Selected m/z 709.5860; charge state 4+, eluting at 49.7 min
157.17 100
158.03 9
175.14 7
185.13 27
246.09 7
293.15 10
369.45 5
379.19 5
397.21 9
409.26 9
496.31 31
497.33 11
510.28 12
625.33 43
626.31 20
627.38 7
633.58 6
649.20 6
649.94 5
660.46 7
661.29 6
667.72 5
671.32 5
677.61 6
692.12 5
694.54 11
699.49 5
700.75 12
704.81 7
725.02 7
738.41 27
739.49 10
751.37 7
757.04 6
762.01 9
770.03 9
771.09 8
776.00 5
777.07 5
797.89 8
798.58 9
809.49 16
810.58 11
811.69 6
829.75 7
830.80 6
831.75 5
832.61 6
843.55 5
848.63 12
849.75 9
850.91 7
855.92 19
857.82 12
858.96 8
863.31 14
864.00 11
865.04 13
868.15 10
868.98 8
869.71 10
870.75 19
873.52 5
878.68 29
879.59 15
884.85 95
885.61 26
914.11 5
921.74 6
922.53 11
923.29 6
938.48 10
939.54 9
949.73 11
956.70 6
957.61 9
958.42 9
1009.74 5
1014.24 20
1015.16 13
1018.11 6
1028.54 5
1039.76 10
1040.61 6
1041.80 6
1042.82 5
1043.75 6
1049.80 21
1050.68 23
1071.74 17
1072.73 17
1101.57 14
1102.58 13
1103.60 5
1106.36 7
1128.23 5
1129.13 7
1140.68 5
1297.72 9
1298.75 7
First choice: AISATHIGPYETM[+15.9949]QPVYEAIESYAR + a sodium ion in place of a proton (+21.982 Da) (site open)
Certainty: highly likely, 90%
Protein match: Transcription activator effector binding (Ccel_3263, B8I0Z6) | Position in protein: 87-111 | Taxon: Ruminiclostridium cellulolyticum | Measured neutral mass: 2834.315 Da
Peak assignments: 175.14 = y1 +R, 246.09 = y2 +A, 409.26 = y3 +Y, 496.31 = y4 +S, 625.33 = y5 +E, 738.41 = y6 +I, 809.49 = y7 +A, 938.48 = y8 +E, 1101.57 = y9 +Y, 1297.72 = y11 +PV, 1071.74 = y18^2, 1128.23 = y19^2 +I, 884.85 = y23^3, 185.13 = b2 +AI, 694.54 = b7, 751.37 = b8 +G, 848.63 = b9 +P, 770.03 = b14^2, 868.15 = b16^2 +PV, 949.73 = b17^2 +Y, 1014.24 = b18^2 +E, 1049.80 = b19^2 +A, 157.17 = a2 or y1-H2O, 497.33 = y4+i, 626.31 = y5+i, 739.49 = y6+i, 810.58 = y7+i, 1298.75 = y11+i

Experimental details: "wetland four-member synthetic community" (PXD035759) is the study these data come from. Conditions of this sample: organism: Ruminiclostridium cellulolyticum + Desulfovibrio vulgaris + Methanospirillum hungatei + Methanosaeta concilii; strain: H10 + Hildenborough + JF-1 + GP6; material: cells (quad-culture cell pellet); medium: modified VM medium with 10 g/L cellulose. The protease used was trypsin. Mass spectrometer LTQ Orbitrap Elite, fragmentation HCD. The fragment scans are low resolution (about ±0.5 m/z).